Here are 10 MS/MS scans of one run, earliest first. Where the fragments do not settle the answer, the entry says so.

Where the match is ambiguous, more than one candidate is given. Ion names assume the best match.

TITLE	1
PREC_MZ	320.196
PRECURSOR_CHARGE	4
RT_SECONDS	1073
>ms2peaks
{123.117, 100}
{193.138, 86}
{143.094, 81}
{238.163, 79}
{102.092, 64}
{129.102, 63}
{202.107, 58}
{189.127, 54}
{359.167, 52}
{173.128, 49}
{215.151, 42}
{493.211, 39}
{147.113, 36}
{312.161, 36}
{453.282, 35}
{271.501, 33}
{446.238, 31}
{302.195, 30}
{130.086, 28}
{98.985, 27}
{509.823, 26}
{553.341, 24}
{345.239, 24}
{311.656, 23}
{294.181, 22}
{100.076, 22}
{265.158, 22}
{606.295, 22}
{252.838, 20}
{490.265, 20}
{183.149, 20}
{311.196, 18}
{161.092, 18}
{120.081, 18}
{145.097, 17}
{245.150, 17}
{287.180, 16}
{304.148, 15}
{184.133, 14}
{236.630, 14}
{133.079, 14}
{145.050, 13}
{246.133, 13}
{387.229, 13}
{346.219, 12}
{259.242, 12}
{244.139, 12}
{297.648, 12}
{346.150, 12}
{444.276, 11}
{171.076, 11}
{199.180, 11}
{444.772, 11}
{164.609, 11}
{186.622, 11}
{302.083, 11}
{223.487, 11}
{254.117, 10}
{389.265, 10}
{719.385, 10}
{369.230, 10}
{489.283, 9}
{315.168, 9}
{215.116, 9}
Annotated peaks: imm F (120.081); y1-H2O (129.102); y1-NH3 (130.086); a2 (145.097); y1 (147.113); y2 (294.181); y9^3+ (369.230); y7-H2O^2+ (444.276); y7-NH3^2+ (444.772); y7^2+ (453.282); y8^2+ (509.823); y9^2+ (553.341)
Match: ATSIDRLKVFK
Estimated confidence: probable, 90%

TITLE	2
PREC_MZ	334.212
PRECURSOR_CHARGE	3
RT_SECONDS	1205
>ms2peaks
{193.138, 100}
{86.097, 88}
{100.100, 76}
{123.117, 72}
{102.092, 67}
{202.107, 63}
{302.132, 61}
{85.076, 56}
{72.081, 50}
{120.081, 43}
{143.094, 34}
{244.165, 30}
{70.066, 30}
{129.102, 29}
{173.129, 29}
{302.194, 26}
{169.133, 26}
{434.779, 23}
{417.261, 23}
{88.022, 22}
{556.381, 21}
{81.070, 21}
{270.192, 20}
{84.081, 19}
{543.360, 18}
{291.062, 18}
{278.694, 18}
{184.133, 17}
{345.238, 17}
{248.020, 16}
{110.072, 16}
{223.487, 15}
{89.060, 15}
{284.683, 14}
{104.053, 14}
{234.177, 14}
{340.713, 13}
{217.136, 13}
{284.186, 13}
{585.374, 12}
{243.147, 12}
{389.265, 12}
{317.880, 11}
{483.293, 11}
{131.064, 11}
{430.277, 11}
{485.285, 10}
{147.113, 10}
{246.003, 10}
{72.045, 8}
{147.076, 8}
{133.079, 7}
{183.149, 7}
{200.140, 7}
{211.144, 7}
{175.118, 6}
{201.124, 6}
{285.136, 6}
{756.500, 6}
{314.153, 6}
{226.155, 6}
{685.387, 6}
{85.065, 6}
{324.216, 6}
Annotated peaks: imm P (70.066); imm K-NH3 (84.081); imm L/I (86.097); imm M (104.053); y1-H2O (129.102); y1 (147.113); a2 (217.136); y5^2+ (278.694); b3-H2O (314.153); y5 (556.381); y7 (756.500)
Match: LMSLPIAKK
Estimated confidence: likely, 80%

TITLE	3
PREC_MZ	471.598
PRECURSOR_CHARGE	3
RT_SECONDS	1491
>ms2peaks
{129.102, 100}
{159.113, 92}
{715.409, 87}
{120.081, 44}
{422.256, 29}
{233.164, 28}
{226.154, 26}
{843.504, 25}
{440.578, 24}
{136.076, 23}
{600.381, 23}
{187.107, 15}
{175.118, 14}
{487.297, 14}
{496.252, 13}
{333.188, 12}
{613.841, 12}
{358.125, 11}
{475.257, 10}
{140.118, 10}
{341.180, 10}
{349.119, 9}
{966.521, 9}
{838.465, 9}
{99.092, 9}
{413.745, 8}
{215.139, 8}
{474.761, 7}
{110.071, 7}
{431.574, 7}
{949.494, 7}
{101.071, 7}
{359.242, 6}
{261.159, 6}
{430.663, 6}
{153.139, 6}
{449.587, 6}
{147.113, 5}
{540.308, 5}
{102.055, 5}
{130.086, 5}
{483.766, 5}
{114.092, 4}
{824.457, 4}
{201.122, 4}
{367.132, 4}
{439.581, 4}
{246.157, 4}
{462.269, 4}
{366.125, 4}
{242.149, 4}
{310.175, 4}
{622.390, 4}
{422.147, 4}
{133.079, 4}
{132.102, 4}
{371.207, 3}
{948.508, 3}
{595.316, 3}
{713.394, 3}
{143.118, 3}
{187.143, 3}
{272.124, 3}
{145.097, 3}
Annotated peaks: imm Q (101.071); imm F (120.081); y1-H2O (129.102); y1-NH3 (130.086); imm Y (136.076); y1 (147.113); a2 (159.113); b2 (187.107); y2 (310.175); y8-H2O^2+ (474.761); y8-NH3^2+ (475.257); y8^2+ (483.766); y9^2+ (540.308); y10^2+ (613.841); y5 (622.390); y7 (838.465); y8-H2O (948.508); y8-NH3 (949.494); y8 (966.521)
Match: SVFIQTDKALYK
Estimated confidence: confident, 99%

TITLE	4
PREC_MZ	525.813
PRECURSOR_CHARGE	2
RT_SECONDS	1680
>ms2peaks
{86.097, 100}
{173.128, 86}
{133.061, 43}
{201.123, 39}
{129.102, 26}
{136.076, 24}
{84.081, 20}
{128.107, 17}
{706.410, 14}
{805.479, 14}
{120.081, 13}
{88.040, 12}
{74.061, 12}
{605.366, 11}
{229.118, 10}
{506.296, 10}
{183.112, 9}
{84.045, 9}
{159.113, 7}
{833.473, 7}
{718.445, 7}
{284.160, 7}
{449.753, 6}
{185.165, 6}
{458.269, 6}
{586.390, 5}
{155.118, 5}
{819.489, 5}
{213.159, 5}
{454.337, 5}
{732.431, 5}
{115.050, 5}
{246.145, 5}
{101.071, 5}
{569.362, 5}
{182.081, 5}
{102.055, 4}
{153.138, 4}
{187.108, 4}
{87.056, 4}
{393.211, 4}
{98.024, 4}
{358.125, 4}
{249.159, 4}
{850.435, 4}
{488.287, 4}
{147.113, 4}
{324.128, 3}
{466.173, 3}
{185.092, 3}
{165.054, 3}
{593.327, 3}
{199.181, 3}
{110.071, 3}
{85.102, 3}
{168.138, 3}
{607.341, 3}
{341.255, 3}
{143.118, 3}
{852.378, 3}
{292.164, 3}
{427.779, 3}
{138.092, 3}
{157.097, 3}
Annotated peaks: imm T (74.061); imm K-NH3 (84.081); imm L/I (86.097); imm N (87.056); y1-H2O (115.050); y1 (133.061); imm Y (136.076); a2 (173.128); b2-H2O (183.112); int LV-CO (185.165); b2 (201.123); int LV (213.159); y2-NH3 (229.118); y2 (246.145); b3-H2O (284.160); int YK (292.164); int KLV (341.255); int TYK (393.211); int KLVI (454.337); int TYKL (506.296); y5-NH3 (569.362); y5 (586.390); b5 (593.327); b6 (706.410); y6-NH3 (732.431); b7 (805.479); y7-NH3 (833.473)
Match: VTTYKLVIN
Estimated confidence: confident, 99%

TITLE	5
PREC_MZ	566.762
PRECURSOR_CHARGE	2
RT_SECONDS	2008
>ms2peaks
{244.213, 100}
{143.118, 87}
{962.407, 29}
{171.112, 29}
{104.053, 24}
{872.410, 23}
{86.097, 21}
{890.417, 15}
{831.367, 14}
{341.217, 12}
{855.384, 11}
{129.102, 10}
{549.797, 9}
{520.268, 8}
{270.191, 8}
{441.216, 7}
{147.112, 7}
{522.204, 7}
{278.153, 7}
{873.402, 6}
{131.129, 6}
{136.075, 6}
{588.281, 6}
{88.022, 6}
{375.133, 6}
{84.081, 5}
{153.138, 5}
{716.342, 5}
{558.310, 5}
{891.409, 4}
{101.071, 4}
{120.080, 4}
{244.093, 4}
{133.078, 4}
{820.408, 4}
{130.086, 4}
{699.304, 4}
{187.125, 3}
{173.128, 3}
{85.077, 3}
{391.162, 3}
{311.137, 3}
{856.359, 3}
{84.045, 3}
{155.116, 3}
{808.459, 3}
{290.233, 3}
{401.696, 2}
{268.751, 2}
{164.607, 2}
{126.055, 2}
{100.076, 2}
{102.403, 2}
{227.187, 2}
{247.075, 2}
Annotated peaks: imm Q-NH3 (84.045); imm K-NH3 (84.081); imm Q (101.071); imm M (104.053); imm F (120.080); y1-H2O (129.102); y1-NH3 (130.086); imm Y (136.075); a2 (143.118); y1 (147.112); b2 (171.112); int DQ (244.093); int MD (247.075); y2 (278.153); int FY (311.137); int MDQ (375.133); int DQF (391.162); y3 (441.216); int MDQF (522.204); y4 (588.281); y5 (716.342); y6 (831.367); y7 (962.407)
Match: AVMDQFYMK
Estimated confidence: confident, 99%

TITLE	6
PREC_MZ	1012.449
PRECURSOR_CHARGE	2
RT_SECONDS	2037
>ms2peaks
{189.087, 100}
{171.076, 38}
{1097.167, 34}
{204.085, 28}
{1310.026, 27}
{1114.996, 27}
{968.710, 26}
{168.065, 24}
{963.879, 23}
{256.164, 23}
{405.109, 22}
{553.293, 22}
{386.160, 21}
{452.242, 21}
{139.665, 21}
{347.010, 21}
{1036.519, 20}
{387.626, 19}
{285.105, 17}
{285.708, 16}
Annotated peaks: none made
Match: unassigned

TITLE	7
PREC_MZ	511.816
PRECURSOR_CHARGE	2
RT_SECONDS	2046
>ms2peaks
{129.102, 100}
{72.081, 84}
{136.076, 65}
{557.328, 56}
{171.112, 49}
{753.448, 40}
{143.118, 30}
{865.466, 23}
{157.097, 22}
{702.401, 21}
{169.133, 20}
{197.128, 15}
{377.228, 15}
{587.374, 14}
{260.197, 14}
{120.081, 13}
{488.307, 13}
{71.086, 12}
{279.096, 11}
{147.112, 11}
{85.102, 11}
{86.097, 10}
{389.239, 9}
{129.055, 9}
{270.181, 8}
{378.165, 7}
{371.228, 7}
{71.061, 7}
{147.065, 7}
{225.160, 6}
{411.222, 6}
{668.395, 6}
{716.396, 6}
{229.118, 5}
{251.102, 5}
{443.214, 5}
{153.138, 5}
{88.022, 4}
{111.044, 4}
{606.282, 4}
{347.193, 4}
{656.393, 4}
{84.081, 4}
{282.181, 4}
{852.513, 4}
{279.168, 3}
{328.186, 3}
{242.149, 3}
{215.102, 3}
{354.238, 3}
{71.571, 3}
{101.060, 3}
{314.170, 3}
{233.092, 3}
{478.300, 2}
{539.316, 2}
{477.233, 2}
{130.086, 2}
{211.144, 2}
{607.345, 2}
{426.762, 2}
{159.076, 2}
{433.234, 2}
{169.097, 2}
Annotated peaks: imm V (72.081); imm K-NH3 (84.081); imm L/I (86.097); y1-H2O (129.102); y1-NH3 (130.086); a2 (143.118); y1 (147.112); b2 (171.112); b3 (270.181); y5^2+ (279.168); int PLA (282.181); int LAE (314.170); y3 (347.193); y7^2+ (377.228); int PLAE (411.222); y8^2+ (426.762); int PVPLA (478.300); y5-H2O (539.316); y5 (557.328); int PVPLAE (607.345); y6 (656.393); y7 (753.448); y8 (852.513)
Match: GIVPVPLAEK
Estimated confidence: confident, 99%

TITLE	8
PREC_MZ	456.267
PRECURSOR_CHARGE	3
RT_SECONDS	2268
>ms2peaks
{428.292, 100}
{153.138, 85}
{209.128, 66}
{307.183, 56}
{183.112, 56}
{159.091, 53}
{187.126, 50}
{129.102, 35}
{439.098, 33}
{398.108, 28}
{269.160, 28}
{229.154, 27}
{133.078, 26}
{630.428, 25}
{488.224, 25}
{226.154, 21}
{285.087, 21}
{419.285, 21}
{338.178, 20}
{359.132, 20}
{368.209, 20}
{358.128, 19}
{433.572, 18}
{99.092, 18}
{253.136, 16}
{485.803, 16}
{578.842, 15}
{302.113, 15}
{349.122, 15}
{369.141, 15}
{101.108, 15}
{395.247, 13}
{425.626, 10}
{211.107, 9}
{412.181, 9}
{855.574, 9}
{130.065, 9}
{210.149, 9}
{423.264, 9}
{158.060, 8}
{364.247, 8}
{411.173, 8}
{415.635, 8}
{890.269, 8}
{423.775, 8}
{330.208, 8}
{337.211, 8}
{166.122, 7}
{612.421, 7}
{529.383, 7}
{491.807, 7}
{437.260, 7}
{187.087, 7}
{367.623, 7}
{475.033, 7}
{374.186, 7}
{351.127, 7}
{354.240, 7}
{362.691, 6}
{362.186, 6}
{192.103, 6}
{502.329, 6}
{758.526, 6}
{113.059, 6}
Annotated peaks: imm K (101.108); y1-H2O (129.102); imm W (159.091); a2 (183.112); b2 (211.107); y7-H2O^2+ (419.285); y7^2+ (428.292); y8^2+ (485.803); y4 (529.383); y9^2+ (578.842); y5-H2O (612.421); y5 (630.428); y6 (758.526); y7 (855.574)
Match: [Gln->pyro-Glu]-QVWDPKTLIRK
Estimated confidence: confident, 99%

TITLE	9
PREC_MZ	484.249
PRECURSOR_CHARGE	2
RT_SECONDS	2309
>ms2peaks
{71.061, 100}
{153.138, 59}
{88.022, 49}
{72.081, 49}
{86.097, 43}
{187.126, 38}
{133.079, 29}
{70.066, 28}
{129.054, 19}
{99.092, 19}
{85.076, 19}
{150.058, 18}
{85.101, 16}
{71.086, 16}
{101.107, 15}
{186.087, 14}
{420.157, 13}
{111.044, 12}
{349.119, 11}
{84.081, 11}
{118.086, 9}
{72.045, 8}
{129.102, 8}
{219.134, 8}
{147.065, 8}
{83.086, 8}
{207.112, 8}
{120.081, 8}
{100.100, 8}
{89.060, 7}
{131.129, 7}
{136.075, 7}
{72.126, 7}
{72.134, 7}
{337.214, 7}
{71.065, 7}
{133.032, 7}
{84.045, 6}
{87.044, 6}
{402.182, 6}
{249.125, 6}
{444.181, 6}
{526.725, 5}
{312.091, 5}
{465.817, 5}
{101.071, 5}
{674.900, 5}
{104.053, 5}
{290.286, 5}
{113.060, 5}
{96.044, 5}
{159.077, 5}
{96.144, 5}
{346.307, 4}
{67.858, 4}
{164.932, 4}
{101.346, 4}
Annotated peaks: none made
Match: unidentified

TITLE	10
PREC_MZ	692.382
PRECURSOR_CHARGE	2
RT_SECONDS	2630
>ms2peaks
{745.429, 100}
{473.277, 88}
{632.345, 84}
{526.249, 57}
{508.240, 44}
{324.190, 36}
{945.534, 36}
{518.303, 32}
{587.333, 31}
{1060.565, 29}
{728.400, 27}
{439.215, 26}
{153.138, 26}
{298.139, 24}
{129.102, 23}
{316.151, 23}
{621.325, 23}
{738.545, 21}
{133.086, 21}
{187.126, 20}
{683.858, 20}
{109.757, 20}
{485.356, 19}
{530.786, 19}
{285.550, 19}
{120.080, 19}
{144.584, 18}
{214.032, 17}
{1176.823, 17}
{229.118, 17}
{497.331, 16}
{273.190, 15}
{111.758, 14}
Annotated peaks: y1-H2O (129.102); int LD (229.118); int LDS-H2O (298.139); int LDS (316.151); b3 (324.190); b4 (439.215); y8^2+ (473.277); b5-H2O (508.240); y4 (518.303); b5 (526.249); y9^2+ (530.786); y10^2+ (587.333); b6-H2O (621.325); y5 (632.345); p-NH3^2+ (683.858); y6-NH3 (728.400); y6 (745.429); y8 (945.534); y9 (1060.565)
Match: [Gln->pyro-Glu]-QVLDSLLNSQRK
Estimated confidence: confident, 99%

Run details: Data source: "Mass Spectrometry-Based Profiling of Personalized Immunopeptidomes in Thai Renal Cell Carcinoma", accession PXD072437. Sample: Homo sapiens. Recorded for this sample: material: kidney tumour tissue; clinical group: renal cell carcinoma; extract: HLA class I immunopeptides (W6/32 immunoprecipitation); fraction: 3. The peptides under study were measured in the absence of a protease digestion step. MS instrument: Q Exactive HF.